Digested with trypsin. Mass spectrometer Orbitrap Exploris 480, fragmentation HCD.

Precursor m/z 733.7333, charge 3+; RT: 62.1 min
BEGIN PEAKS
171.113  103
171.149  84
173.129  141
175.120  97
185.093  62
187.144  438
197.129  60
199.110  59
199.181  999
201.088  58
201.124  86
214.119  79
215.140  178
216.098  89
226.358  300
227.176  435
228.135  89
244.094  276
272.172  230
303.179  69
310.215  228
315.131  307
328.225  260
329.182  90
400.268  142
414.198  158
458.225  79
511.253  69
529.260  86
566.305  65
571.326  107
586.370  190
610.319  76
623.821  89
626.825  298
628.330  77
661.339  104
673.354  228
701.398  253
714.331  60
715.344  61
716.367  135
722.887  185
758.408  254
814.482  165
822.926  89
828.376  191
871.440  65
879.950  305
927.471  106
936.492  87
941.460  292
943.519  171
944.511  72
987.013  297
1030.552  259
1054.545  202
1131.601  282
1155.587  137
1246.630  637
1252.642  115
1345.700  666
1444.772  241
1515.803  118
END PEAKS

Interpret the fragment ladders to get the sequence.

The precursor at m/z 733.7333 with charge 3+ has a neutral mass of 2198.178 Da.

y ladder as read from the C-terminus, with water plus a proton (19.018) as the base:
y1 175.120: +156.102 = R
y2 272.172: +97.052 = P
y3 400.268: +128.096 = K
y5 586.370: +186.102 = possibly S + V
y6 701.398: +115.028 = D
y7 814.482: +113.084 = L/I
y8 943.519: +129.037 = E
y9 1030.552: +87.033 = S
y10 1131.601: +101.049 = T
y11 1246.630: +115.029 = D
y12 1345.700: +99.070 = V
y13 1444.772: +99.072 = V
y14 1515.803: +71.031 = A
Spacing between the final y ion and MH+: 683.38 = an unresolved gap

In the b series, reading runs from the N-terminus and begins at a proton (1.007):
b2 227.176: +226.169 = possibly L/I + L/I
b3 328.225: +101.049 = T

Across the two ladders, b 328.225 to the complement of y 1515.803: 356.16 = an unresolved gap

The steps fix (226.169 Da)T(356.16 Da)AVVDTSELD(186.102 Da)KPR, where a mass stands for residues that they leave open. I and L are not distinguished.

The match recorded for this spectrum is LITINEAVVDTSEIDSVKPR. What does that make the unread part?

226.169: LI, 226.168 by calculation
356.16: INE, 356.170 by calculation
186.102: SV, 186.100 by calculation
Whole peptide: calculated 2198.179 Da, measured 2198.178.

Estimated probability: 0.99
Peak identities:
199.181: a2
1345.700: y12
1246.630: y11
187.144: IT-CO internal
227.176: b2
315.131: NEA internal
879.950: y16++
987.013: y18++
1131.601: y10
244.094: NE internal
328.225: b3
1030.552: y9
758.408: y14++
701.398: y6
1444.772: y13
272.172: y2
310.215: b3-H2O
673.354: y12++
586.370: y5
722.887: y13++
215.140: IT internal
943.519: y8
814.482: y7
414.198: NEAV internal
400.268: y3
1515.803: y14
171.113: AV internal
175.120: y1
329.182: TIN internal
216.098: NE-CO internal
822.926: y15++
228.135: IN internal
623.821: y11++
936.492: y17++
458.225: TINE internal
566.305: y10++
871.440: y16-NH3++
197.129: IT-H2O internal
201.088: EA internal